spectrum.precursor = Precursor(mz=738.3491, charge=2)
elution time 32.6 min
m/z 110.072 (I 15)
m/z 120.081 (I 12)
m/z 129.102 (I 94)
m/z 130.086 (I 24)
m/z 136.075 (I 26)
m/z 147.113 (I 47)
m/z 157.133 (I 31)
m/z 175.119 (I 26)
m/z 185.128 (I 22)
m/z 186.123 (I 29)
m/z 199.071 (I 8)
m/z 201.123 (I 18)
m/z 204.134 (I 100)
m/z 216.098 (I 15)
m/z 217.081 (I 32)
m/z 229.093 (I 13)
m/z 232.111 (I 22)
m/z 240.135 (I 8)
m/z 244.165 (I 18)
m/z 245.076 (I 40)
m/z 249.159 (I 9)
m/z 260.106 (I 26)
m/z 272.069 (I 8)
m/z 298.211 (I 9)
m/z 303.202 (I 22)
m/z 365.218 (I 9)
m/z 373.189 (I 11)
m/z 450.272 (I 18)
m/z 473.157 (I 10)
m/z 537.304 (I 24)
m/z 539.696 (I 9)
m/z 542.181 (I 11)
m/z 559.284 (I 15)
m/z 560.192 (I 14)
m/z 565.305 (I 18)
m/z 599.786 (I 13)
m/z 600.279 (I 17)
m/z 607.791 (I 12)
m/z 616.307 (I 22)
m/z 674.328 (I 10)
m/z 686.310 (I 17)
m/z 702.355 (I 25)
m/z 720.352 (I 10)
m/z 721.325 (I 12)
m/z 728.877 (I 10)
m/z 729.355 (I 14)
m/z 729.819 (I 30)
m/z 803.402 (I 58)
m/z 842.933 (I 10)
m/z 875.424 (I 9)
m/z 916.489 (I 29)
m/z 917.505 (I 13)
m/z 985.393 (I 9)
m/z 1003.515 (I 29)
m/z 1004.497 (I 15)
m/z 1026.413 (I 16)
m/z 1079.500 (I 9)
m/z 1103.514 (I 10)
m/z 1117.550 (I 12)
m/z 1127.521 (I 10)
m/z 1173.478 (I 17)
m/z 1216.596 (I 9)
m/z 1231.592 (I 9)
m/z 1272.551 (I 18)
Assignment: DENNSITHDFVGK (strong, 90%)
Molecular formula: C62H94N18O24; Precursor error: +10.0 ppm; Intensity explained: 63%; Bonds covered: 11 of 12; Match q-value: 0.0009; Order not shown by the fragments: D1-E2
Peak identities:
- imm(H), 110.072
- imm(F), 120.081
- y1-H2O, 129.102
- y1-NH3, 130.086
- y1, 147.113
- y2-H2O, 186.123
- internal SI, 201.123
- y2, 204.134
- a2, 217.081
- internal NN, 229.093
- b2, 245.076
- y3, 303.202
- y4, 450.272
- b4, 473.157
- b5-H2O, 542.181
- y10^2, 559.284
- b5, 560.192
- y5, 565.305
- y11-NH3^2, 607.791
- y11^2, 616.307
- y6, 702.355
- precursor-NH3^2, 729.819
- y7, 803.402
- y8, 916.489
- y9, 1003.515
- b9, 1026.413
- y10, 1117.550
- b10, 1173.478
- y11, 1231.592
- b11, 1272.551

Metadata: Enzyme used for proteolysis: trypsin.